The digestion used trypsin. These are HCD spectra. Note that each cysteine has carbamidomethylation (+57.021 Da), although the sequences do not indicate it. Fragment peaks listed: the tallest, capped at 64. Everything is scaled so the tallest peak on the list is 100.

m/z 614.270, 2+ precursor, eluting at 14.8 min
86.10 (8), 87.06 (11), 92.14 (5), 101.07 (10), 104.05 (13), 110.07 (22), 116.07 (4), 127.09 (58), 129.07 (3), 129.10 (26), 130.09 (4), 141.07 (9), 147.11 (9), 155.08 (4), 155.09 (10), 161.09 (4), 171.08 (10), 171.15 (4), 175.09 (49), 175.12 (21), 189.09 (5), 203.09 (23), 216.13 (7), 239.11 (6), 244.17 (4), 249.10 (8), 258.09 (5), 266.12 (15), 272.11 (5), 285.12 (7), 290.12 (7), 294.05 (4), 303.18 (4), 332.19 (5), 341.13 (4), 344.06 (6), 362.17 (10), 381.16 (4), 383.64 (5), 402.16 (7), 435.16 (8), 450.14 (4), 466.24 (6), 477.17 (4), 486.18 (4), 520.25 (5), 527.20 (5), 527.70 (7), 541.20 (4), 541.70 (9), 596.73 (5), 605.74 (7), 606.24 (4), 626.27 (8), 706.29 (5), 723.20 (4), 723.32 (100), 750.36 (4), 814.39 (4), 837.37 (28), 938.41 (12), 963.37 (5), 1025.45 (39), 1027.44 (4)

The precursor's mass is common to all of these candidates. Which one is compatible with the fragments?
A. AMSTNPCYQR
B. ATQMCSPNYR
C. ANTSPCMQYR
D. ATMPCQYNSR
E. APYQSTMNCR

Choice A, AMSTNPCYQR. Matched b and y ions by option: 11 for A, 1 for B, 2 for C, 1 for D and 1 for E.

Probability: 0.99
Fragment matches:
- y5, 723.32
- a2, 175.09
- y8, 1025.45
- y6, 837.37
- b2, 203.09
- y1, 175.12
- imm(M), 104.05
- y7, 938.41
- imm(N), 87.06
- y5++, 362.17
- imm(Q), 101.07
- internal ST-H2O, 171.08
- y4, 626.27
- b3, 290.12
- y3, 466.24
- y5-NH3, 706.29
- b3-H2O, 272.11
- internal ST, 189.09
- internal PC, 258.09
- y2, 303.18
- internal ST-CO, 161.09